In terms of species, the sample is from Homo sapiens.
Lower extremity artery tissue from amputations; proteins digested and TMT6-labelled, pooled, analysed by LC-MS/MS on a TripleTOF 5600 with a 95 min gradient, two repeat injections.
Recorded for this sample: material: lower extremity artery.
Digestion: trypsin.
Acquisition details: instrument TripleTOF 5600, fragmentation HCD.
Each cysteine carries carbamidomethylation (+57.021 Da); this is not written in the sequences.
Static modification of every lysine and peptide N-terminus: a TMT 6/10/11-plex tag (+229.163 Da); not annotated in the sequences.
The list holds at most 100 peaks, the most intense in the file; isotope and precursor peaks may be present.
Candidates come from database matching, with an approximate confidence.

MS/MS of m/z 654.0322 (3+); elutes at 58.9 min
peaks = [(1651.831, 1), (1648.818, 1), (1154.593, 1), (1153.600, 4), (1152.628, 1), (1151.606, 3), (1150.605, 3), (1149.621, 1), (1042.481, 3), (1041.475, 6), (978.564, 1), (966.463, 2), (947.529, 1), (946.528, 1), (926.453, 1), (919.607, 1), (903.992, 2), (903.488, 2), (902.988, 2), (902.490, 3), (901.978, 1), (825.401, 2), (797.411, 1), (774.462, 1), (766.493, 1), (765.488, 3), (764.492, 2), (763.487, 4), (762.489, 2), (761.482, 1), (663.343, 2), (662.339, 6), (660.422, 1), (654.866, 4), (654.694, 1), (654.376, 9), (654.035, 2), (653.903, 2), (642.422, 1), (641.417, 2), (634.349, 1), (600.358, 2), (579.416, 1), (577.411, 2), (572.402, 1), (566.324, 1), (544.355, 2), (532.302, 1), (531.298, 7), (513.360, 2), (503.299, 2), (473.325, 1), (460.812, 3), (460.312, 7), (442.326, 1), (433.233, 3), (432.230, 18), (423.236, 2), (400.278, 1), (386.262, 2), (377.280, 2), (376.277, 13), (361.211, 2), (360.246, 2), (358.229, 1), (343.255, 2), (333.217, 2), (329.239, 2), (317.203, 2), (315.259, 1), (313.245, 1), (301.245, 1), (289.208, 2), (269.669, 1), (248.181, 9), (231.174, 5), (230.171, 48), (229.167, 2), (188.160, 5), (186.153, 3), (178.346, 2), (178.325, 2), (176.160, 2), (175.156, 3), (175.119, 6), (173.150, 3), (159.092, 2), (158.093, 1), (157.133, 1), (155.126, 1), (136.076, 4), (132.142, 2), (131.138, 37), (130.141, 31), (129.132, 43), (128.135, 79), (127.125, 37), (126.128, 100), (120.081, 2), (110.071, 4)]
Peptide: SDVMYTDWKK
Estimated confidence: 99%
Also possible: none close
PTMs: only the fixed ones | Chemical formula: C81[13C]12H145N16[15N]3O24S | Precursor error: +0.2 ppm | Backbone bonds with an ion: 8 of 9 | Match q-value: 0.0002 | Protein: Alpha-1-acid glycoprotein 2 (ORM2, P19652) | Position in protein: 171-180 | Protein's organism: Homo sapiens | Measured neutral mass: 1959.075 Da | Stretches of unproven order: W8-K9
Fragment ions: reporter at 126.128 | reporter at 127.125 | reporter at 128.135 | reporter at 129.132 | reporter at 130.141 | reporter at 131.138 | reporter iso1 at 132.142 | imm. Y at 136.076 | imm. W at 159.092 | whole tag at 230.171 | whole tag iso1 at 231.174 | a1 at 289.208 | b1 at 317.203 | y1 at 376.277 | y1 iso1 at 377.280 | b2 at 432.230 | b2 iso1 at 433.233 | y3 2+ at 460.312 | y3 2+ iso1 at 460.812 | a3 at 503.299 | b3 at 531.298 | b3 iso1 at 532.302 | a4 at 634.349 | precursor 3+ at 654.035 | b4 at 662.339 | b4 iso1 at 663.343 | a5 at 797.411 | b5 at 825.401 | y3 at 919.607 | b6 at 926.453 | b7 at 1041.475 | b7 iso1 at 1042.481